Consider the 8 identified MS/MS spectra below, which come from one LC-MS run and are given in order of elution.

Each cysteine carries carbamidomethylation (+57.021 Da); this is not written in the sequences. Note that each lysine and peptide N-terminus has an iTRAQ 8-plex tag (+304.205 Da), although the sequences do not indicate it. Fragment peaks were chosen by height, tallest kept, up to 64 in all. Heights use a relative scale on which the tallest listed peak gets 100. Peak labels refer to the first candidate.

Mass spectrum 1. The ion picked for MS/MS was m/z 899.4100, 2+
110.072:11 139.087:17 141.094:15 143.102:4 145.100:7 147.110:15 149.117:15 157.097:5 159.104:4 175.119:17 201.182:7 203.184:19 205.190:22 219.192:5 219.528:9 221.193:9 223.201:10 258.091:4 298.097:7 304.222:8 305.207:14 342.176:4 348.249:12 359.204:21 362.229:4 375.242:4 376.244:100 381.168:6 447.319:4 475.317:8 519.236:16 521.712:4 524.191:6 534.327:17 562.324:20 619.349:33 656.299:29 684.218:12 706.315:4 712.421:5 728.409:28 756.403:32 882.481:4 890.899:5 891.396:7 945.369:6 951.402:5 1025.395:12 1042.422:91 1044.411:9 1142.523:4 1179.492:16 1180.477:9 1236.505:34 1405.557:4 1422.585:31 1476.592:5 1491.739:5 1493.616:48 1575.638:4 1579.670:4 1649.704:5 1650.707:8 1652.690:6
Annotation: 110.072: immonium H, 175.119: y1, 258.091: int(PC), 298.097: int(HC), 342.176: y3-NH3, 348.249: a1, 359.204: y3, 376.244: b1, 381.168: int(WGH), 519.236: y4, 521.712: y8++, 524.191: int(HPCE), 534.327: a2, 562.324: b2, 619.349: b3, 656.299: y5, 756.403: b4, 890.899: p-NH3++, 891.396: p-NH3++ iso1, 945.369: y7, 1025.395: y8-NH3, 1042.422: y8, 1142.523: b7, 1179.492: y9, 1236.505: y10, 1405.557: y11-NH3, 1422.585: y11
Proposed peptide: AWGHPCEHCPSR - very strong
Elemental formula: C69[13C]7H112N25[15N]O21S2; Protein: Putative fibrillin-2-like (C7M84_002386, A0A3R7PW33); Precursor neutral mass: 1796.805 Da; Residues whose order the peaks leave open: C6-E7, P10-S11

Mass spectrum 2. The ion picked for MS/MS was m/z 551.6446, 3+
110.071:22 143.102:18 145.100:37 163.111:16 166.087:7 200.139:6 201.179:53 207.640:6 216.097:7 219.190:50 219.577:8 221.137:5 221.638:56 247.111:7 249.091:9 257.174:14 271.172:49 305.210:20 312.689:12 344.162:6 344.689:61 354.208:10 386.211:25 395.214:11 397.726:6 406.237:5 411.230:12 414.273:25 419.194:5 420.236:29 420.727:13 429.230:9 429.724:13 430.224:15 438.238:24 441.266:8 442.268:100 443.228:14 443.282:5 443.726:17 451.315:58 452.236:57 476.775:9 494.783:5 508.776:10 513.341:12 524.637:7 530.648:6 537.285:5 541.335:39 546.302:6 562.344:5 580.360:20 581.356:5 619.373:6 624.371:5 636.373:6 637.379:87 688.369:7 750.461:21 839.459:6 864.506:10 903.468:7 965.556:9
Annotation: 110.071: immonium H, 216.097: int(TN), 221.638: b1++, 247.111: int(VM[Oxidation]), 249.091: int(M[Oxidation]T), 271.172: b2++, 305.210: whole tag, 344.689: b3++, 386.211: b4-H2O++, 395.214: b4++, 414.273: a1, 442.268: b1, 443.228: b5-H2O++, 443.726: b5-NH3++, 451.315: y1, 452.236: b5++, 508.776: b6++, 513.341: a2, 537.285: b7++, 541.335: b2, 562.344: y2-H2O, 580.360: y2, 619.373: y3-H2O, 624.371: b3-CH4SO, 637.379: y3, 688.369: b3, 750.461: y4, 839.459: b5-CH4SO, 864.506: y5, 903.468: b5, 965.556: y6
Proposed peptide: HVM[Oxidation]TNLGEK - very strong
Elemental formula: C57[13C]14H121N19[15N]2O21S; Precursor neutral mass: 1651.912 Da; Residues whose order the peaks leave open: none

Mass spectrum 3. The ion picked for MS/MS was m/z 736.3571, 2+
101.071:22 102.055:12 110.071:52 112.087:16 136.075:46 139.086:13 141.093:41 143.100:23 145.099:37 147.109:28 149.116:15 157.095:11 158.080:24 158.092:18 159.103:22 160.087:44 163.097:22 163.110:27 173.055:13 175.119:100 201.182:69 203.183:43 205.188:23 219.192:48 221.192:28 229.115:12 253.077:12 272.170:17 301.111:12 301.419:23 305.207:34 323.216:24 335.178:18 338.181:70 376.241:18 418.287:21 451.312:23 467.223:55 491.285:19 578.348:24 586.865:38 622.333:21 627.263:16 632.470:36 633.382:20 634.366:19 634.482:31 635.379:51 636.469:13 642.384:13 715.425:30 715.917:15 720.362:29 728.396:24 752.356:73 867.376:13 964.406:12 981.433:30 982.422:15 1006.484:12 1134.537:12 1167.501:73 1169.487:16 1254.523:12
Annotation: 102.055: immonium E, 112.087: immonium R-NH3, 136.075: immonium Y, 158.092: y1-NH3, 175.119: y1, 338.181: y2, 467.223: y3, 491.285: b1, 720.362: b3, 752.356: y6, 867.376: y7, 964.406: y8-NH3, 981.433: y8, 1134.537: b7
Proposed peptide: WNDGLDEYR - very strong
Elemental formula: C58[13C]7H94N17[15N]O21; Protein: Putative bifunctional 3 (C7M84_024579, A0A423U0M4); Precursor neutral mass: 1470.700 Da; Residues whose order the peaks leave open: G4-D6

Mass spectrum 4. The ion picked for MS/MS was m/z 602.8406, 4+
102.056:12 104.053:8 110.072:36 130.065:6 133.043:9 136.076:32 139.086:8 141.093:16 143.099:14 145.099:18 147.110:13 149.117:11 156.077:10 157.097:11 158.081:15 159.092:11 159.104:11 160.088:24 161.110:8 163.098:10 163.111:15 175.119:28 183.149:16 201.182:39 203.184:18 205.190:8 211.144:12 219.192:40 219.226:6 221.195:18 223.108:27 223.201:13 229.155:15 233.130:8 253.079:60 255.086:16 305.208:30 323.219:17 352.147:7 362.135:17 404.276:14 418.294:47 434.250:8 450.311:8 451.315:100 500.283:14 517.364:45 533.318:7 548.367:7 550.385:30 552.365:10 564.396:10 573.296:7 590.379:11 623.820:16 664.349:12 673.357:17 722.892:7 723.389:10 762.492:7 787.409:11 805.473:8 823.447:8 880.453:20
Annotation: 102.056: immonium E, 110.072: immonium H, 434.250: b1, 451.315: y1, 550.385: y2, 573.296: b7++, 623.820: b8++, 664.349: b9-H2O++, 673.357: b9++, 722.892: b10++, 723.389: b10++ iso1, 787.409: b11++, 823.447: b4
Proposed peptide: ELFEQHGTVVEADVVK - very strong
Elemental formula: C94[13C]14H174N26[15N]2O33; Precursor neutral mass: 2407.333 Da; Residues whose order the peaks leave open: L2-E4, Q5-G7, A12-V14

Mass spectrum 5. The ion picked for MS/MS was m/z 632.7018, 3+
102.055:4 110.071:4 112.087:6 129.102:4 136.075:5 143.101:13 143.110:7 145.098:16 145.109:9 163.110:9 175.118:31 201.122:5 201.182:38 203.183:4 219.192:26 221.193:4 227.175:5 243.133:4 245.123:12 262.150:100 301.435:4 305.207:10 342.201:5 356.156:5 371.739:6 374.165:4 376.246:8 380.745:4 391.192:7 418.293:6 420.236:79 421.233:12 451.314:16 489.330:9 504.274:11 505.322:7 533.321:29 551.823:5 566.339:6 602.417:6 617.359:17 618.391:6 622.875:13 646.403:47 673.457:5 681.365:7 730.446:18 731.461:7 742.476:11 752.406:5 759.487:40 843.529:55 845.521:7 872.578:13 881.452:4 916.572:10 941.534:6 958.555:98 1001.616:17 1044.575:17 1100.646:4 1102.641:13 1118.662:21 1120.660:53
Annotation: 102.055: immonium E, 376.246: b1, 451.314: y1, 489.330: b2, 566.339: y2, 602.417: b3, 673.457: b4, 681.365: y3, 742.476: b5-H2O, 752.406: y4, 881.452: y5, 916.572: b7
Proposed peptide: AILASVGVEADDK - strong
Elemental formula: C69[13C]14H142N20[15N]2O27; Protein: Large ribosomal subunit protein P2 (C7M84_025262, A0A3R7PC66); Precursor neutral mass: 1895.084 Da; Residues whose order the peaks leave open: S5-G7
Another precursor seems to contribute: DLLIIESR (2+), giving 175.118: y1, 262.150: y2, 391.192: y3, 504.274: y4, 533.321: b2, 617.359: y5, 646.403: b3, 759.487: b4, 843.529: y7, 1001.616: b6

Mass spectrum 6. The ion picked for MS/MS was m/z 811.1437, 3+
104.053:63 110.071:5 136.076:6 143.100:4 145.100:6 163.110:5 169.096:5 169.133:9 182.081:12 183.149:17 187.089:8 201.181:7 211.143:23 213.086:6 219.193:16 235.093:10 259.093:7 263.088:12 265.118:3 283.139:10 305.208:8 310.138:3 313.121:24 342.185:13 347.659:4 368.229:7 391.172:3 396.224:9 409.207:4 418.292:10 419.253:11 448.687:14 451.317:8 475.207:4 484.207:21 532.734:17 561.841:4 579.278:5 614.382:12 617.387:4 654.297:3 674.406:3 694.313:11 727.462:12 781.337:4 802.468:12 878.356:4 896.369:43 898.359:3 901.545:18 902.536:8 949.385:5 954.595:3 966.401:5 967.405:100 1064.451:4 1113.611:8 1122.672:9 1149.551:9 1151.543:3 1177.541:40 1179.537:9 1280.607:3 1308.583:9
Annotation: 136.076: immonium Y, 418.292: b1, 451.317: y1, 561.841: y7++, 614.382: y2, 617.387: b3, 674.406: b4, 727.462: y3, 802.468: b5, 901.545: b6, 954.595: y5, 1113.611: b8, 1122.672: y7
Proposed peptide: IAQGQVPDPVPANIIYK - strong
Elemental formula: C98[13C]14H183N27[15N]2O30; Protein: Protein phosphatase 1E (C7M84_001077, A0A423TUP9); Precursor neutral mass: 2430.409 Da; Residues whose order the peaks leave open: A2-Q3, P7-D8, P9-V10, P11-A12, N13-I14

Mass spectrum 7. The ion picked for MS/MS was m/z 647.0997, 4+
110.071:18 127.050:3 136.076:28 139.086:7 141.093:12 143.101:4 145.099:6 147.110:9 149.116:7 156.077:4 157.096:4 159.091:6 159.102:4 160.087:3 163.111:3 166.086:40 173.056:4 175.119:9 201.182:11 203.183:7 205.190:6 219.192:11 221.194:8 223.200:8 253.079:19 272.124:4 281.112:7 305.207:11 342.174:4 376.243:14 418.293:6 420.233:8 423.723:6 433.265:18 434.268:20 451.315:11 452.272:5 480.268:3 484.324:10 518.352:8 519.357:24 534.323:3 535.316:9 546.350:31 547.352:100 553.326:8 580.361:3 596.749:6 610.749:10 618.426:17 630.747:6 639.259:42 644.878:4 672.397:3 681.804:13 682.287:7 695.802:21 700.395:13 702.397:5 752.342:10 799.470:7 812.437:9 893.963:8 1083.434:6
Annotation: 136.076: immonium Y, 175.119: y1, 484.324: y4, 535.316: b2-H2O, 553.326: b2, 580.361: y7++, 644.878: y8++, 672.397: a3, 700.395: b3, 702.397: y9++, 799.470: b4, 812.437: y11++, 893.963: y12++
Proposed peptide: FTFVYGYDENKEPIVR - very strong
Elemental formula: C107[13C]14H181N27[15N]2O33; Precursor neutral mass: 2584.370 Da; Residues whose order the peaks leave open: F1-T2, G6-Y7, N10-E12, P13-V15

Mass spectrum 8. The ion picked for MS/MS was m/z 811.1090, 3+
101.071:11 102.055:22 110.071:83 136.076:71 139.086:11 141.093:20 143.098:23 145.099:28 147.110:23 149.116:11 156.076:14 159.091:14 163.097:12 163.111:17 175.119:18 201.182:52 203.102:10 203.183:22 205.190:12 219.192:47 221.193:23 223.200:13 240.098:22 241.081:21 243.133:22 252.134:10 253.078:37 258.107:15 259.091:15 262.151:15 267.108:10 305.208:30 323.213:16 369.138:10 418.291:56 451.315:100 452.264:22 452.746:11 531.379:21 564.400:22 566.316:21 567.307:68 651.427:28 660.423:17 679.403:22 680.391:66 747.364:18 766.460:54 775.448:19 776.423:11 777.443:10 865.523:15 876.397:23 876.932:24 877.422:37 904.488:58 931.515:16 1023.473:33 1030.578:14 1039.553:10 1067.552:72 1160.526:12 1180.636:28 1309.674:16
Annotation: 101.071: immonium Q, 102.055: immonium E, 136.076: immonium Y, 418.291: b1, 451.315: y1, 531.379: b2, 564.400: y2, 651.427: y3, 660.423: b3, 766.460: y4, 775.448: b4, 865.523: y5, 904.488: b5, 1039.553: a6, 1067.552: b6, 1180.636: b7, 1309.674: b8
Proposed peptide: LLEDEYLEEQVDSIK - very strong
Elemental formula: C94[13C]14H175N23[15N]2O37; Precursor neutral mass: 2430.305 Da; Residues whose order the peaks leave open: E9-Q10

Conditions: Sample origin: Penaeus vannamei. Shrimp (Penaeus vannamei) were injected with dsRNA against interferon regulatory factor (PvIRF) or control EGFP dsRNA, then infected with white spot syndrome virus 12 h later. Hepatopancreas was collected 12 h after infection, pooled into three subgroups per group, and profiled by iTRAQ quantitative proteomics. The sample: material: hepatopancreas; treatment: white spot syndrome virus infection; time: 12 h post infection. Enzyme used for proteolysis: trypsin. The mass spectrometer was Q Exactive HF.